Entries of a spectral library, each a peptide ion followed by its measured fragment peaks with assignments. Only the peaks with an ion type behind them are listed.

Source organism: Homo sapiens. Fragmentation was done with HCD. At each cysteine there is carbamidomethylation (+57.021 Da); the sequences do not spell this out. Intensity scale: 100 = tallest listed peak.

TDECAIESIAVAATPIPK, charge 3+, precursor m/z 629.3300
143.119	21	int. AV-CO
147.113	18	y1
171.114	13	int. AV
173.129	9	int. SI-CO
183.150	21	int. PI-CO
201.125	16	int. SI
211.145	11	int. PI
226.155	13	y2-H2O
244.167	100	y2
245.078	9	int. DE
454.308	31	y4
555.353	16	y5
559.185	11	b5-H2O
577.198	10	b5
608.378	17	y6-H2O
626.391	33	y6
672.269	9	b6-H2O
690.279	12	b6
697.427	70	y7
796.497	41	y8
867.535	31	y9
888.343	23	b8-H2O
906.355	9	b8
How sure: confident, 99%